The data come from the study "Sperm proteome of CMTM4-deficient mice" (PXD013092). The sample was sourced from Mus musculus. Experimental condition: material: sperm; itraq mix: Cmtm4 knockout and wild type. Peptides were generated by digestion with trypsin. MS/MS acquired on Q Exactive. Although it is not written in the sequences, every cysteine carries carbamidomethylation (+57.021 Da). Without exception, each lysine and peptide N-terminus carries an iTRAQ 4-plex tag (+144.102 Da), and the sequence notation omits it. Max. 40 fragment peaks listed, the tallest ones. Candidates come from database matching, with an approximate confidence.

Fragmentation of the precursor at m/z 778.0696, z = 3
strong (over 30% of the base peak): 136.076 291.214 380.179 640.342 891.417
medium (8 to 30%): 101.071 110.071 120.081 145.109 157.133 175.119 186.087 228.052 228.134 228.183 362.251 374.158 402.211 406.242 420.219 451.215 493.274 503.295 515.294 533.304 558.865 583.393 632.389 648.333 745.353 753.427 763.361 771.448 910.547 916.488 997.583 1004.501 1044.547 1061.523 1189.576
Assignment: STSLN[Deamidated]DQLGQVQYIFSDK - confident
Calculated monoisotopic mass: 2331.1838 Da | Error: +1.4 ppm | Explained intensity: 71% | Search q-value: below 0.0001 | Protein match: Phospholipid-transporting ATPase IK (Atp8b3, Q6UQ17) | Location: 391-408 | Organism: Mus musculus | Precursor neutral mass: 2331.187 Da
Assigned peaks:
* 291.214 = y1
* 406.242 = y2
* 493.274 = y3
* 640.342 = y4
* 753.427 = y5
* 916.488 = y6
* 1044.547 = y7
* 420.219 = b3
* 533.304 = b4
* 648.333 = b5
* 763.361 = b6
* 891.417 = b7
* 1004.501 = b8
* 1061.523 = b9
* 1189.576 = b10
* 402.211 = b3-18
* 515.294 = b4-18
* 745.353 = b6-18
* 186.087 = internal-GQ
* 228.134 = internal-QV
* 101.071 = immonium Q
* 120.081 = immonium F
* 136.076 = immonium Y
* 145.109 = tag ion